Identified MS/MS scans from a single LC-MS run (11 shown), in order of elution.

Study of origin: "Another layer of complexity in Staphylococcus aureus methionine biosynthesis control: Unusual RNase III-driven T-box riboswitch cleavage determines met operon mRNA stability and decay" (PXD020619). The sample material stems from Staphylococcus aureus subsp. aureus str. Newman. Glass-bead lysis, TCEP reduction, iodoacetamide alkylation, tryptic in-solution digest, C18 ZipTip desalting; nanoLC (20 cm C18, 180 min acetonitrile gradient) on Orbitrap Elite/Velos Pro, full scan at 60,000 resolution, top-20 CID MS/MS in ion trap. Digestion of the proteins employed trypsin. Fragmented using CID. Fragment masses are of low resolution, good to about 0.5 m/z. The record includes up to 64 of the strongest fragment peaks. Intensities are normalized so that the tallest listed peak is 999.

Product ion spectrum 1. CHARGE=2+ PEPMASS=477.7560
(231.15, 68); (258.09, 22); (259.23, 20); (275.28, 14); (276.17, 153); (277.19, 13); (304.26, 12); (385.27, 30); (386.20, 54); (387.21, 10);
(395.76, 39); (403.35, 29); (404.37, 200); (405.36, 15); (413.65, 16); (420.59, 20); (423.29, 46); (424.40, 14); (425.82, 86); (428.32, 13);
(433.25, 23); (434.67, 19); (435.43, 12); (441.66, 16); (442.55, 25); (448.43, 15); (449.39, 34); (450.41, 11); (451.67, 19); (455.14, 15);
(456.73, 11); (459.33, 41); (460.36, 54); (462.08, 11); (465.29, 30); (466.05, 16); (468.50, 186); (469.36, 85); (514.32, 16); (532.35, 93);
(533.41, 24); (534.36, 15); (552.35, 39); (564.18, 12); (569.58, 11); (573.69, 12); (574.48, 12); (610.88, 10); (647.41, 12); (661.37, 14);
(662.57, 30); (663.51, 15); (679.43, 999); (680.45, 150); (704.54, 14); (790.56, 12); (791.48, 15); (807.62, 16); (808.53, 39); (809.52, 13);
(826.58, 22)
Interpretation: FKFEQQK (confidence 0.99)
Peak annotations: y3 (403.35); y4 (532.35); y5 (679.43); y6^2 (404.37); b2 (276.17); b3 (423.29); b4 (552.35); b5 (680.45); b6 (808.53); y3-H2O (385.27); y3-NH3 (386.20); precursor-H2O^2 (468.50); y3-NH3 13C (387.21); b3 13C (424.40); y4 13C (533.41); b6 13C (809.52)

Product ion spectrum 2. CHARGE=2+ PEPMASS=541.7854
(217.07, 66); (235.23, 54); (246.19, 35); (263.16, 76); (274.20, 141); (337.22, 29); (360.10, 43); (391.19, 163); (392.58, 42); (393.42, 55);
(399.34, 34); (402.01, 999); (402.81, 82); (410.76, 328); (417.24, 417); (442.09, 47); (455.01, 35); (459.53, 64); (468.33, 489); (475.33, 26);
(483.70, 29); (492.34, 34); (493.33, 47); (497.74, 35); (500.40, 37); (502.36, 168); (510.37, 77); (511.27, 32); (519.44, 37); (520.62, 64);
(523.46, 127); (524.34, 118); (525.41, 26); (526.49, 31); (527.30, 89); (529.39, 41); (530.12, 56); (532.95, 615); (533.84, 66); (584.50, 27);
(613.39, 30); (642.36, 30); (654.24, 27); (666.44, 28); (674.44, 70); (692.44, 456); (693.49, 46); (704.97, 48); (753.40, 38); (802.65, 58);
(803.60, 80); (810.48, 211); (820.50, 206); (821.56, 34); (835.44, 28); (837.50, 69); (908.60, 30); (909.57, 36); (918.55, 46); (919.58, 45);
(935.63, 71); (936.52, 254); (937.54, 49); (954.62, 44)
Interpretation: FDQFKGNVK (confidence 0.99)
Peak annotations: y2 (246.19); y4 (417.24); y6 (692.44); y7 (820.50); y7^2 (410.76); y8 (935.63); y8^2 (468.33); b2 (263.16); b3 (391.19); b5 (666.44); b7 (837.50); b8 (936.52); y6-H2O (674.44); a2 (235.23); precursor-H2O^2 (532.95); y6 13C (693.49); y7 13C (821.56); b8 13C (937.54)

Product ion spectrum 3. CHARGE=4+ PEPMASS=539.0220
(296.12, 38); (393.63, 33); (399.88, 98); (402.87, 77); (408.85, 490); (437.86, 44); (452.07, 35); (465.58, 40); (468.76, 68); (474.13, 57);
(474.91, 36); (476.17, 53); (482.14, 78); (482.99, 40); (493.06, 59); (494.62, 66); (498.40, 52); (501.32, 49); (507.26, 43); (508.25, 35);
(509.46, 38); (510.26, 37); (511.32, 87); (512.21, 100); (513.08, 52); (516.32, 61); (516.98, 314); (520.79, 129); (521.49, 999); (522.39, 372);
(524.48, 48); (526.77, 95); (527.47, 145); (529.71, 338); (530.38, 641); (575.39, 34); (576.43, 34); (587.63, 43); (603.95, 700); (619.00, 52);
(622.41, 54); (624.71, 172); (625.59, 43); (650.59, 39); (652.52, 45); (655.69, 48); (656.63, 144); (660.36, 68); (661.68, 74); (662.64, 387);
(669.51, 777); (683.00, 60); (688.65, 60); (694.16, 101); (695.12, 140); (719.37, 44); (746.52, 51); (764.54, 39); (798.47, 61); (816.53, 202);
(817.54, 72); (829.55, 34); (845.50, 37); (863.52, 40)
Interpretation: ADKSNPSHIGAQMPGSVTEVK (confidence 0.90)
Peak annotations: y5 (575.39); y6 (662.64); y7 (719.37); y8 (816.53); y8^2 (408.85); y19^3 (656.63); y20^3 (695.12); b5 (516.32); b12^2 (603.95); b13^2 (669.51); y8 13C (817.54)

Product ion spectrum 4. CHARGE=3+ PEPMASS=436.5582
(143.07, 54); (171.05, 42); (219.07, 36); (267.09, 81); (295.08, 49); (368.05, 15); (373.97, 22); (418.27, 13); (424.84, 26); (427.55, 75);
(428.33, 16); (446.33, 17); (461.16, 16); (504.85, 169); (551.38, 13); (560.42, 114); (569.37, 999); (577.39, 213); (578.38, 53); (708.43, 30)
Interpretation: GIESNFEDLKR (confidence 0.90)
Peak annotations: y8^2 (504.85); y9^2 (569.37); b2 (171.05); y9-H2O^2 (560.42); a2 (143.07)

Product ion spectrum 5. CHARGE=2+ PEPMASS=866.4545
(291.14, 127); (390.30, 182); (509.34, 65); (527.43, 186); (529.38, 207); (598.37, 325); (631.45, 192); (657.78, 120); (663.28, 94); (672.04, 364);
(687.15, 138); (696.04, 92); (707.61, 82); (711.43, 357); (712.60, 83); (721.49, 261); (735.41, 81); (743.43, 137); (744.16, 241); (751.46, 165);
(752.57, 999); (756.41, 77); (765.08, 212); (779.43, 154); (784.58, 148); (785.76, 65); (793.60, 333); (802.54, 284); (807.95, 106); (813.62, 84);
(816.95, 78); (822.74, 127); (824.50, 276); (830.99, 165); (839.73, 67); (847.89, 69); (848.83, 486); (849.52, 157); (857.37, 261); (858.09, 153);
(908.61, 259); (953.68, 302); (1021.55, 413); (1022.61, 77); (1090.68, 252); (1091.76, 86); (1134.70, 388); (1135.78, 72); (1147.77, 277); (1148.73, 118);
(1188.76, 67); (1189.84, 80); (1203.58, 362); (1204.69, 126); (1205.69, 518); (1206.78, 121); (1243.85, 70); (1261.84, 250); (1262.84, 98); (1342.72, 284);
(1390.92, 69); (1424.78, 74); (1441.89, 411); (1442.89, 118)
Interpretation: VELENGHEILAHVSGK (confidence 0.99)
Peak annotations: y3 (291.14); y4 (390.30); y5 (527.43); y6 (598.37); y7 (711.43); y8 (824.50); y9 (953.68); y10 (1090.68); y11 (1147.77); y12 (1261.84); y12^2 (631.45); y13 (1390.92); y13^2 (696.04); y14^2 (752.57); y15^2 (816.95); b7 (779.43); b8 (908.61); b9 (1021.55); b10 (1134.70); b11 (1205.69); b12 (1342.72); b12^2 (672.04); b13 (1441.89); b13^2 (721.49); b14^2 (765.08); b15^2 (793.60); y5-H2O (509.34); y12-H2O (1243.85); b11-NH3 (1188.76); b13-NH3 (1424.78); a7 (751.46); precursor-H2O^2 (857.37); y7 13C (712.60); b9 13C (1022.61); y10 13C (1091.76); b10 13C (1135.78); y11 13C (1148.73); b11 13C (1206.78); y12 13C (1262.84); b13 13C (1442.89)

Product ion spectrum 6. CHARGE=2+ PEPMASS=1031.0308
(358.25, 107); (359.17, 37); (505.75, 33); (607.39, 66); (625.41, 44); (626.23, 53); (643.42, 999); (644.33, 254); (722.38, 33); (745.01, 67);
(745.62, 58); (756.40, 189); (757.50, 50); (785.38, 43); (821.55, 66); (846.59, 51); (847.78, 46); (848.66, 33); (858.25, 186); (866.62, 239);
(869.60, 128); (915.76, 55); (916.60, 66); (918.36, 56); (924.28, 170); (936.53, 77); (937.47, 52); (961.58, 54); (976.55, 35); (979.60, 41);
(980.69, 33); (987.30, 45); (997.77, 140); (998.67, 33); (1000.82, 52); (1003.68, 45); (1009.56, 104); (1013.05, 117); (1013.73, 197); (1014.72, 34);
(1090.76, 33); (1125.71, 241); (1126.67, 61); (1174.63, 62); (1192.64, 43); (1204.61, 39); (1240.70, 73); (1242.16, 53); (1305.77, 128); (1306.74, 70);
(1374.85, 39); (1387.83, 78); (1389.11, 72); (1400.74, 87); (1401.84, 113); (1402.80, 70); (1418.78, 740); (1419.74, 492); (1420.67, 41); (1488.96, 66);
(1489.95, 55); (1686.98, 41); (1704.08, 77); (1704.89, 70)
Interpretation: TLDQDTFDKQLLPSTPNK (confidence 0.99)
Peak annotations: y3 (358.25); y6 (643.42); y7 (756.40); y8 (869.60); y9 (997.77); y10 (1125.71); y11 (1240.70); y12 (1387.83); y13 (1488.96); y13^2 (745.01); y15^2 (866.62); y16^2 (924.28); b7 (821.55); b8 (936.53); b10 (1192.64); b11 (1305.77); b12 (1418.78); y6-H2O (625.41); y9-H2O (979.60); b8-H2O (918.36); b10-H2O (1174.63); b12-H2O (1400.74); b12-NH3 (1401.84); b15-NH3 (1686.98); y3 13C (359.17); y6 13C (644.33); y7 13C (757.50); b8 13C (937.47); y9 13C (998.67); y10 13C (1126.67); b11 13C (1306.74); b12-NH3 13C (1402.80); b12 13C (1419.74); y13 13C (1489.95)

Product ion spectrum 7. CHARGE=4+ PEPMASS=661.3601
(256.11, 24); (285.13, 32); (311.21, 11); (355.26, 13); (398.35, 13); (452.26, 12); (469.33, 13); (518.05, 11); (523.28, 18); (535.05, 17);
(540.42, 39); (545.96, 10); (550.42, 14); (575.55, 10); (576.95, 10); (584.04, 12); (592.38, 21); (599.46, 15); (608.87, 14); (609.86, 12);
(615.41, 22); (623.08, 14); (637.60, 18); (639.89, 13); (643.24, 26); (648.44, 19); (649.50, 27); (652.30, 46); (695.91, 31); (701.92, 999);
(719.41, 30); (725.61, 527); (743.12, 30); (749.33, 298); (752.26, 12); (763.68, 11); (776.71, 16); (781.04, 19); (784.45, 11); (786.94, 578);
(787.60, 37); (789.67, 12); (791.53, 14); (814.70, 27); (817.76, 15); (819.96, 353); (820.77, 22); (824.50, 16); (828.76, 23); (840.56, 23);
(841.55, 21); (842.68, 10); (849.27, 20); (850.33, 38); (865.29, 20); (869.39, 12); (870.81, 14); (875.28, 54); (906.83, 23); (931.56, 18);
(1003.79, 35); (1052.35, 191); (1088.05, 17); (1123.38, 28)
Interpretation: GQVLAAPGSITPHTEFKAEVYVLSK (confidence 0.99)
Peak annotations: y15^2 (875.28); y18^2 (1003.79); y19^2 (1052.35); y19^3 (701.92); y20^3 (725.61); y21^2 (1123.38); y21^3 (749.33); y22^3 (786.94); y23^3 (819.96); b3 (285.13); b6 (540.42)

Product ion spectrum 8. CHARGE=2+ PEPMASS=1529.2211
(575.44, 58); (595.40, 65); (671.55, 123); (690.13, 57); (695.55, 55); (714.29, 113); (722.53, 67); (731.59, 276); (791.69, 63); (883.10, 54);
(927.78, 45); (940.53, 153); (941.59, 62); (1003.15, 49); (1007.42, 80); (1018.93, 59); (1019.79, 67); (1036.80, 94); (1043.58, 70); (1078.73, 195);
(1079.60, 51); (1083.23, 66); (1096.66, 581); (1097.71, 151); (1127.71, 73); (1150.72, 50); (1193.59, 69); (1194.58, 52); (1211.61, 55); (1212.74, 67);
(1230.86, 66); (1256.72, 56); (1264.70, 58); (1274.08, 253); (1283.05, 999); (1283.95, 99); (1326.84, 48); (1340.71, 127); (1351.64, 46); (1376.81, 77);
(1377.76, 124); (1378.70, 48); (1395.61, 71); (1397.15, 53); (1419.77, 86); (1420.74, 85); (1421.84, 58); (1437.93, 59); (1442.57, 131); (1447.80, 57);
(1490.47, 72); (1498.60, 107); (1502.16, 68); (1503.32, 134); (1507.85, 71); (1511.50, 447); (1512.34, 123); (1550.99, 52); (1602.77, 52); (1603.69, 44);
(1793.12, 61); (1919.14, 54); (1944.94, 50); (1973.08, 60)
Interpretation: YTNDLGTEIEEIEIPEDHLDRAEEAR (confidence 0.99)
Peak annotations: y5 (575.44); y6 (731.59); y9 (1096.66); y10 (1211.61); y11 (1340.71); y12 (1437.93); y13 (1550.99); y15 (1793.12); y22^2 (1283.05); y25^2 (1447.80); b9 (1007.42); b13 (1507.85); b25^2 (1442.57); y6-NH3 (714.29); y9-H2O (1078.73); y10-H2O (1193.59); y12-H2O (1419.77); b14-H2O (1602.77); b17-NH3 (1944.94); y9 13C (1097.71)

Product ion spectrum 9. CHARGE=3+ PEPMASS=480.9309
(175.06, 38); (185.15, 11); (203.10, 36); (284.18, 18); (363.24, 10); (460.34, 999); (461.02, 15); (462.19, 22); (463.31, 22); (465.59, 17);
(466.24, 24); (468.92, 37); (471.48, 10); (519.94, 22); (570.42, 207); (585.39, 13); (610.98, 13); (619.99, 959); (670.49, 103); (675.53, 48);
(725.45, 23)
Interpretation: TTVTSLIGDMFKK (confidence 0.90)
Peak annotations: y6 (725.45); y9^2 (519.94); y10^2 (570.42); y11^2 (619.99); y12^2 (670.49); b2 (203.10); a2 (175.06); a5 (462.19)

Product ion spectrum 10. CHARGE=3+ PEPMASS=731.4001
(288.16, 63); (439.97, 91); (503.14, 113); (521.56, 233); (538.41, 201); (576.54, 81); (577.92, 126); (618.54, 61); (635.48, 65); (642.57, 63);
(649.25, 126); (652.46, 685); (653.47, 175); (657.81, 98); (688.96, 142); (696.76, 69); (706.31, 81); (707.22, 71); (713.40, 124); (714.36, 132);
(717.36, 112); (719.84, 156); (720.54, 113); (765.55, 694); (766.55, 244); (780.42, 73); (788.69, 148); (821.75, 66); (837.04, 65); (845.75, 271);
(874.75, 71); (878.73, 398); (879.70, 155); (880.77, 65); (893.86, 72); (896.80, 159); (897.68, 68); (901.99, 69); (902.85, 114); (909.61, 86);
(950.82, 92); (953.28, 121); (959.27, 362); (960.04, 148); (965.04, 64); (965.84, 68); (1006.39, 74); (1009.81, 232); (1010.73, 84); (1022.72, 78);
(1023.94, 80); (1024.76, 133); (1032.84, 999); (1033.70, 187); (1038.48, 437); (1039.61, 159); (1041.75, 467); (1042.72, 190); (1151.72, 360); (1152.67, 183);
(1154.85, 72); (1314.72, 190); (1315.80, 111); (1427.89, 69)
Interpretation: KFNLNYEEIYILNHILR (confidence 0.99)
Peak annotations: y2 (288.16); y4 (538.41); y5 (652.46); y6 (765.55); y7 (878.73); y7^2 (439.97); y8 (1041.75); y8^2 (521.56); y9 (1154.85); y9^2 (577.92); y10^2 (642.57); y12^2 (788.69); y13^2 (845.75); y14^2 (901.99); y15^2 (959.27); y16^2 (1032.84); y16^3 (688.96); b6 (780.42); b7 (909.61); b8 (1038.48); b9 (1151.72); b9^2 (576.54); b10 (1314.72); b10^2 (657.81); b11 (1427.89); b11^2 (714.36); b14^2 (896.80); b15^2 (953.28); b16^2 (1009.81); y5-NH3 (635.48); y5 13C (653.47); y6 13C (766.55); y7 13C (879.70); b8 13C (1039.61); y8 13C (1042.72); b9 13C (1152.67); b10 13C (1315.80)

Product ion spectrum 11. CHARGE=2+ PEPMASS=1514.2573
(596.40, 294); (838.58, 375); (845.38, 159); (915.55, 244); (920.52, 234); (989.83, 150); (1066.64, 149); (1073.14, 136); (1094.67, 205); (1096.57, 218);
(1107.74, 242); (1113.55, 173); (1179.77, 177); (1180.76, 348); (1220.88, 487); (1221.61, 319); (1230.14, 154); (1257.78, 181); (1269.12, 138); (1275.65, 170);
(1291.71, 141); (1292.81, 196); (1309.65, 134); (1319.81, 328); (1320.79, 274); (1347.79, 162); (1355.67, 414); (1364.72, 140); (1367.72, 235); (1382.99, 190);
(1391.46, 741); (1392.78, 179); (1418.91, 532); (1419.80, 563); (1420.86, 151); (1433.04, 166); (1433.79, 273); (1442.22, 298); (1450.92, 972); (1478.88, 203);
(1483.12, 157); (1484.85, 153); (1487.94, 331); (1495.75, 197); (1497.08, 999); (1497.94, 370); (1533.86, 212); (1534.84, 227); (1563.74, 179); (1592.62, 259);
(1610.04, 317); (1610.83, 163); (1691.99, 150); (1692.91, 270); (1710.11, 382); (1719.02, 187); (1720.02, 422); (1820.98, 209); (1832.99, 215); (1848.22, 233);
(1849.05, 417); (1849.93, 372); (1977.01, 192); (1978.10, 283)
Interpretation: RPDYIGAFWNVVNWEKVDELYNATK (confidence 0.90)
Peak annotations: y5 (596.40); y7 (838.58); y10 (1180.76); y12 (1495.75); y13 (1610.04); b8 (920.52); b10 (1220.88); b11 (1319.81); b12 (1418.91); b14 (1719.02); y11-NH3 (1292.81); y12-NH3 (1478.88); y14-NH3 (1691.99); a11 or y11-H2O (1291.71); b11 13C (1320.79); b12 13C (1419.80)